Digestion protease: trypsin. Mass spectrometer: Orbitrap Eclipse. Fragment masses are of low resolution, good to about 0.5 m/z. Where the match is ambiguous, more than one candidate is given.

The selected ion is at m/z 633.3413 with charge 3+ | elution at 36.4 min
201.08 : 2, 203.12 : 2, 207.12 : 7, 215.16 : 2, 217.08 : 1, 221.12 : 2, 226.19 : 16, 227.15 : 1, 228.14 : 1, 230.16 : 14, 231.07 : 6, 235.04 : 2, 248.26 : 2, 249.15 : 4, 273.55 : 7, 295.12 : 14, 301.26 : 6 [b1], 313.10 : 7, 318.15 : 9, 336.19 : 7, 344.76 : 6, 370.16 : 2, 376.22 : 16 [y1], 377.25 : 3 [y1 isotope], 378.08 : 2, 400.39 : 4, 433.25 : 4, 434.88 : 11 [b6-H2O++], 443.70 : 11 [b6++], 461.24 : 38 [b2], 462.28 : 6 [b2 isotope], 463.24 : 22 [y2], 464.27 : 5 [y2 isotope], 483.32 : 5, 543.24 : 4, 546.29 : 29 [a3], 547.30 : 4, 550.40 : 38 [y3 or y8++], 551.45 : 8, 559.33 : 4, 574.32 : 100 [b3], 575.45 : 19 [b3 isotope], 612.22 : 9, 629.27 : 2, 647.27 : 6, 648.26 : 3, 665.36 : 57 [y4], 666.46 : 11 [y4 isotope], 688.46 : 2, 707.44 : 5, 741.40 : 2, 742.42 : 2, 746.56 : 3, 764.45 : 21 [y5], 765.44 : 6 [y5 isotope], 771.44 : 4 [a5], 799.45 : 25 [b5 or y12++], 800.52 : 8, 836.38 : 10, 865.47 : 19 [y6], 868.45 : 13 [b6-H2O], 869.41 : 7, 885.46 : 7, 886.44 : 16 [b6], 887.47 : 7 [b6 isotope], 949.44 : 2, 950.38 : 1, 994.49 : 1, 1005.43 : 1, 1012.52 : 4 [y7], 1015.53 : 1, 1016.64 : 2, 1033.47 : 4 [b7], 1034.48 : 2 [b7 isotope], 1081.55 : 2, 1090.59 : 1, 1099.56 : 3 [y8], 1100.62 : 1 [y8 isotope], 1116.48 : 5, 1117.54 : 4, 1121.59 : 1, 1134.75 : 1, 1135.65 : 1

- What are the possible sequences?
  {"(+229.16)-AC(+57.02)IPQSFTVDSSK(+229.16)": "near certain"}

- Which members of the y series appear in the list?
  y1, y2, y4, y5, y6, y7 and y8.